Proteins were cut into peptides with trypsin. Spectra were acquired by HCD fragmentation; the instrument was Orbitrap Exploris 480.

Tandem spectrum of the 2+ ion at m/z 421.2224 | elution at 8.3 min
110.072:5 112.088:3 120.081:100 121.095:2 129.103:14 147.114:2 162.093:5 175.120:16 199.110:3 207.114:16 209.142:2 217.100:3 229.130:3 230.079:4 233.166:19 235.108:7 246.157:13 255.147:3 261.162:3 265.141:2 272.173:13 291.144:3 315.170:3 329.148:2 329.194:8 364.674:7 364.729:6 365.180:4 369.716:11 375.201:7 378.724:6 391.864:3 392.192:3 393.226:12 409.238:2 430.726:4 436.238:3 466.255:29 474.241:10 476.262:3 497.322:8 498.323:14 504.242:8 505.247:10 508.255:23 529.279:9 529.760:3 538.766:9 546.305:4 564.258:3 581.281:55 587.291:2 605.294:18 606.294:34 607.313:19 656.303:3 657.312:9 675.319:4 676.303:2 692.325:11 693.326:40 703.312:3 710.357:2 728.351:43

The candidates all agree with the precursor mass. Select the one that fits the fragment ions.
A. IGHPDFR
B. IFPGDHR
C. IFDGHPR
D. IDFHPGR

C, that is, IFDGHPR.

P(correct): 99%
Ion assignments:
175.120,y1
272.173,y2
409.238,y3
466.255,y4
581.281,y5
291.144,y5^2
728.351,y6
364.674,y6^2
261.162,b2
255.147,y2-NH3
564.258,y5-NH3
233.166,a2
110.072,immonium H
112.088,immonium R-NH3
120.081,immonium F
Probably mixed in: FSTEEAR [z=2] - b2 235.108, y2 246.157, y3 375.201, y4 504.242, y5 605.294, y6 692.325